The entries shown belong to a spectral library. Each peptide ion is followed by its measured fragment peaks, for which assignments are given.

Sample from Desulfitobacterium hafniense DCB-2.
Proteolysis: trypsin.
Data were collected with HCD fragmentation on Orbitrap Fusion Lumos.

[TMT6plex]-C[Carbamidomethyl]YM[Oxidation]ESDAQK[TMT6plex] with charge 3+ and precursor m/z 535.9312
101.0716 35 imm(Q)
102.0556 97 imm(E)
136.0766 239 imm(Y)
159.0775 54
171.0776 47
199.0727 44
203.0676 47 internal SD
230.1718 407 intact tag
243.6674 65
244.1594 90 y2-NH3^2
259.0766 37 internal M[Oxidation]E-H2O
263.1404 265
277.0874 54 internal M[Oxidation]E
314.1006 42
327.1702 55
345.2000 58
350.6563 85
351.7343 40
362.2087 84 a1
369.1810 116
376.2789 950 y1
383.1787 288
386.2631 38
390.2041 559 b1
403.6920 87
412.6977 52
417.6896 69
426.6950 46
435.7982 117
449.7955 83
459.2802 123
462.2590 43
475.2036 79
484.2088 74
486.3280 71 y2-H2O
487.3119 349 y2-NH3
500.3197 147
504.3387 608 y2
514.3174 333
525.2739 221 a2
530.3539 40
540.3384 35
553.2687 999 b2
558.3495 146 y3-NH3
570.2958 36
575.3763 438 y3
608.3115 51
627.3716 35
636.3067 204 b3-CH4SO
645.3824 58
654.3173 56
686.4091 52
690.4041 285 y4
700.3051 401 b3
737.3553 67
765.3498 122 b4-CH4SO
777.4363 95 y5
801.3529 56 a4
829.3483 158 b4
852.3822 36 b5-CH4SO
870.4997 41
873.5075 40
967.4098 202 b6-CH4SO
1031.4081 107 b6
Estimated confidence: secure, 99%

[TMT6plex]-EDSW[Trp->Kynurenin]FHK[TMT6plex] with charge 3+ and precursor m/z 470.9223
110.0722 333 imm(H)
120.0454 58
120.0818 211 imm(F)
146.0613 457
156.0781 54
163.0880 15
174.0564 255
176.1612 24
178.2547 18
188.1612 24
191.0831 68
218.1519 19
230.1721 417 intact tag
234.1703 22
248.1678 26
248.1829 19
249.1337 18
257.1419 24 internal FH-CO
257.1732 322 y2^2
258.1391 20
267.1445 34
268.1104 19
272.1366 13
275.1202 75
278.1160 16 internal SW[Trp->Kynurenin]
285.1371 43 internal FH
303.1156 26
313.1893 14
313.2464 17
330.2733 16
330.7082 28 y3^2
331.2210 45 a1
331.2572 29
338.1852 16
355.2120 38
356.2107 28
359.2161 127 b1
359.2522 20 y1-NH3
361.6979 22
375.2763 16
376.2421 17
376.2791 805 y1
386.2637 46
402.2586 39
457.7183 15
474.2440 529 b2
495.3287 30 y2-H2O
504.2474 19
513.3393 517 y2
523.3239 15
533.2817 47 a3
543.2660 30 b3-H2O
560.2927 88
561.2767 130 b3
577.3007 19
578.3033 999
604.3190 52
627.3179 19
660.4088 181 y3
676.3043 35
733.3414 33 b4-H2O
751.3519 315 b4
870.4264 106 a5
898.4213 76 b5
Estimated confidence: probable, 90%